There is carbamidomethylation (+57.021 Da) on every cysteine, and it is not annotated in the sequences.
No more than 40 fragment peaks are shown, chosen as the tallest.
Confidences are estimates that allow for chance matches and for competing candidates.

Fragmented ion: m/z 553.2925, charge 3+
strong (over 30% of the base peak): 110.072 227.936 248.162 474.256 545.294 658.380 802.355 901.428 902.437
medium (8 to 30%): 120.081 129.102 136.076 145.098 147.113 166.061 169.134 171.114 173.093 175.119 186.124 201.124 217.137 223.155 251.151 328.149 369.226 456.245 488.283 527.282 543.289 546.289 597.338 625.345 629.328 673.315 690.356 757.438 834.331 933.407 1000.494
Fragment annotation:
| m/z | ion |
|---|---|
| 474.26 | y4 |
| 658.38 | y6 |
| 545.29 | y5 |
| 901.43 | b7 |
| 802.36 | b6 |
| 248.16 | y2 |
| 110.07 | Imm-H |
| 129.10 | y1-H2O |
| 757.44 | y7 |
| 136.08 | Imm-Y |
| 673.32 | b5 |
| 527.28 | y5-H2O |
| 456.25 | y4-H2O |
| 217.14 | a2 |
| 1000.49 | b8 |
| 328.15 | int. PET |
| 147.11 | y1 |
What it could be: {"LMQHYEVVLAPETK": "99%"}
Mods: none; Measured neutral mass: 1656.856 Da

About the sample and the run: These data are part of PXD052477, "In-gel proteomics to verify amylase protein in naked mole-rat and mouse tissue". Organisms in this study: Mus musculus and Heterocephalus glaber. The sample: extract: in-gel tryptic digest. The digestion used trypsin. The instrument in this experiment was Orbitrap Exploris 480; ions were fragmented by HCD.